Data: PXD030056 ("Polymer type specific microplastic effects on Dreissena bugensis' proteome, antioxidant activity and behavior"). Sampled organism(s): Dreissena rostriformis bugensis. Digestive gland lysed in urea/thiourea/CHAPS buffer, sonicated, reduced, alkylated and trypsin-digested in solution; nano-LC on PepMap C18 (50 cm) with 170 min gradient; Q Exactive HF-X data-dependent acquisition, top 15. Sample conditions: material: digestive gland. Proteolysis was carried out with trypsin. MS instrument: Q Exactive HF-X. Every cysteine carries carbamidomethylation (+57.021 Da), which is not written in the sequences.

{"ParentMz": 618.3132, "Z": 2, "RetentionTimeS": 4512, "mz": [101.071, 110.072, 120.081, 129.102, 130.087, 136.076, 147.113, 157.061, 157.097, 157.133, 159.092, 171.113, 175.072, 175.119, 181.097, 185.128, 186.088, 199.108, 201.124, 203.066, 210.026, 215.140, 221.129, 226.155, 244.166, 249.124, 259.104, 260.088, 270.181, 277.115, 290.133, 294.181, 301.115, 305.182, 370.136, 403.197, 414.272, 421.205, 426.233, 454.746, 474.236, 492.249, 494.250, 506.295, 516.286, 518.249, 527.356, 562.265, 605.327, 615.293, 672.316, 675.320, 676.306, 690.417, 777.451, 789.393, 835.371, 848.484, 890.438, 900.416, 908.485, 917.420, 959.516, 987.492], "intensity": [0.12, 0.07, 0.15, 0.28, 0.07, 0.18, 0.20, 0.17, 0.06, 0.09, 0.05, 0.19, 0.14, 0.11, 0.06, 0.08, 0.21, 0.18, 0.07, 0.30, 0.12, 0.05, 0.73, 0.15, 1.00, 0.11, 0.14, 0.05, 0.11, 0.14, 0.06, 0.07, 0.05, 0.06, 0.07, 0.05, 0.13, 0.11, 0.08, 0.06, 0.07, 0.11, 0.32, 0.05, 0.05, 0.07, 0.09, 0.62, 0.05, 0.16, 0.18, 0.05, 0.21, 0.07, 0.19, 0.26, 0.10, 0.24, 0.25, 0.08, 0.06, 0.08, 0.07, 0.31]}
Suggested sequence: TFPTLNPCTGK (90%)
Modifications: only the fixed ones | Elemental formula: C54H86N14O17S | Theoretical neutral mass: 1234.6016 Da | Error: +8.3 ppm | Backbone bonds with an ion: 7 of 10 | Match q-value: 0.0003 | Precursor neutral mass: 1234.612 Da | Stretches of unproven order: T1-F2, P7-C8, T9-G10
Annotation: 147.11 y1, 305.18 y3, 562.27 y5, 676.31 y6, 789.39 y7, 890.44 y8, 987.49 y9, 494.25 y9 2+, 249.12 b2, 129.10 y1-H2O, 130.09 y1-NH3, 221.13 a2, 426.23 internal PTLN, 120.08 F immonium
Further peaks fit a co-eluting peptide: GVLMYGPPGCGK [z=2] - 157.10 b2, 270.18 b3, 615.29 y6, 672.32 y7, 835.37 y8